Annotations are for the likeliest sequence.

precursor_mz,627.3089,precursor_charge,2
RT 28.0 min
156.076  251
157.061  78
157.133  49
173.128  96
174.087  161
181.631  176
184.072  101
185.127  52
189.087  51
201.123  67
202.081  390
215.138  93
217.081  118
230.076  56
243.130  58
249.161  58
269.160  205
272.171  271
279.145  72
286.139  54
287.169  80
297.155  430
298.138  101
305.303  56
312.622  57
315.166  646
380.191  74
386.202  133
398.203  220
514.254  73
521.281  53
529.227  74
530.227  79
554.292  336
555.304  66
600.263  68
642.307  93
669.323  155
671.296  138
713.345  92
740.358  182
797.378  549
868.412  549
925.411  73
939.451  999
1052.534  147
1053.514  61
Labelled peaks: 156.076 (y1+ +H), 269.160 (y2+ +I), 398.203 (y3+ +E), 554.292 (y5+ +GV), 669.323 (y6+ +D), 740.358 (y7+ +A), 797.378 (y8+ +G), 868.412 (y9+ +A), 939.451 (y10+ +A), 1052.534 (y11+ +I), 202.081 (b2+ +NS), 315.166 (b3+ +I), 386.202 (b4+ +A), 380.191 (y3-H2O+), 184.072 (b2-H2O+), 297.155 (b3-H2O+), 298.138 (b3-NH3+), 174.087 (a2+), 287.169 (a3+), 157.133 (int IA-CO), 173.128 (int SI-CO), 185.127 (int IA), 201.123 (int SI), 286.139 (int GVE)
Peptide call: NSIAAGADGVEIH (prob. 99%)
Mods: none
Chemical formula: C52H84N16O20
Mass error: -1.2 ppm
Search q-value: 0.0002

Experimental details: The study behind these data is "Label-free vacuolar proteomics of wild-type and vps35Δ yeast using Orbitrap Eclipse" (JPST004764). The sample derives from Saccharomyces cerevisiae. Conditions of this sample: strain: BY4741; material: isolated vacuoles; genotype: wild type; time: stationary phase. The peptides result from digestion with trypsin. Acquired on Orbitrap Eclipse with HCD.